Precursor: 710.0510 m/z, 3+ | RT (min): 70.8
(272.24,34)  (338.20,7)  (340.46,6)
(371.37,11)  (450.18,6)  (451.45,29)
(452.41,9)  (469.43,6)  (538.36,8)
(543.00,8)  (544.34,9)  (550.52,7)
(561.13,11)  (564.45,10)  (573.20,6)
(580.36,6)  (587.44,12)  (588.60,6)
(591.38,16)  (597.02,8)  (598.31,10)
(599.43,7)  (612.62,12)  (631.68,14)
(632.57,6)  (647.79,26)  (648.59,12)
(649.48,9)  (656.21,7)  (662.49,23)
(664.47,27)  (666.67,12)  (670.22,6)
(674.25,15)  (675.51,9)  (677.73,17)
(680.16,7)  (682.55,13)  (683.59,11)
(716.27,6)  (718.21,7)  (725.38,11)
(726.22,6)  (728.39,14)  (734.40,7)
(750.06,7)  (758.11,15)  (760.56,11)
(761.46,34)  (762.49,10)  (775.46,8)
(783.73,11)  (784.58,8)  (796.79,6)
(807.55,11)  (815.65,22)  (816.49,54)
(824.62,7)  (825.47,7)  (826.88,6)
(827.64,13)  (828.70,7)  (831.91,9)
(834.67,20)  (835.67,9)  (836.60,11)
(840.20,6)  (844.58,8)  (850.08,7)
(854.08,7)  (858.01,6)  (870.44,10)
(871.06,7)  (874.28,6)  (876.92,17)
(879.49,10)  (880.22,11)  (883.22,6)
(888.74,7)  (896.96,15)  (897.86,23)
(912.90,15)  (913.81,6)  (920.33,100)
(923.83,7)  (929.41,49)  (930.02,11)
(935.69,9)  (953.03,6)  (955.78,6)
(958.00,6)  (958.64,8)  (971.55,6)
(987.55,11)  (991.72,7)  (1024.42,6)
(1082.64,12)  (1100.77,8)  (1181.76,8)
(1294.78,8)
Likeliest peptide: [iTRAQ8plex]-VAAEFLFVLC[Carbamidomethyl]SESVPR, probability 99%
Modifications: an iTRAQ 8-plex tag on the N-terminus and carbamidomethylation on C10; Molecular formula: C90[13C]7H154N23[15N]O27S; Matched intensity: 33%; Source protein: Chaperone Ric-8A (Ric8a, Q80ZG1); Position in protein: 390-405
Peak labels: 272.24: y2 | 371.37: y3 | 587.44: y5 | 674.25: y6 | 827.64: y14^2+ | 675.51: b4 | 935.69: b6 | 1082.64: b7 | 1181.76: b8 | 591.38: b8^2+ | 1294.78: b9 | 647.79: b9^2+ | 728.39: b10^2+ | 879.49: b13^2+ | 929.41: b14^2+ | 816.49: y7-18 | 920.33: b14-18^2+ | 588.60: y5 M+1

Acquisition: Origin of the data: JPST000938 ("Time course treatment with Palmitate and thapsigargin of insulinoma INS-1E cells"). The sample is from Rattus rattus. Digestion: trypsin. The spectra come from LTQ Orbitrap Velos, and fragmentation was by CID. Fragments were measured at unit resolution, so match them within 0.5 m/z.